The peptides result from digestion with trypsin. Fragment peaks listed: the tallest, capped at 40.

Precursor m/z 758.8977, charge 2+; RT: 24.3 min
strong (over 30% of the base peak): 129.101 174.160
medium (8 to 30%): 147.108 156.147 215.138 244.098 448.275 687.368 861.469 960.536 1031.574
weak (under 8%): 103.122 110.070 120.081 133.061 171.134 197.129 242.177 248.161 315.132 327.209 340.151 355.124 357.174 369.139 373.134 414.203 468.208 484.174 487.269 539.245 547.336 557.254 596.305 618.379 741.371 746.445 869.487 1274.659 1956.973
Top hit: EIDQAVDQAVTVTK, 0.99
PTMs: none | Formula: C64H109N17O25 | Calculated mass: 1515.7781 Da | Bonds covered: 9 of 13 | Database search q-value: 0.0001 | Precursor neutral mass: 1515.781 Da
Explained peaks: {"129.101": "y1-H2O+", "215.138": "a2+", "248.161": "y2+", "315.132": "int(DQA)", "340.151": "b3-H2O+", "357.174": "int(IDQ)", "448.275": "y4+", "468.208": "b4-H2O+", "539.245": "b5-H2O+", "547.336": "y5+", "557.254": "b5+", "618.379": "y6+", "746.445": "y7+", "861.469": "y8+", "960.536": "y9+", "1031.574": "y10+", "1274.659": "y12+"}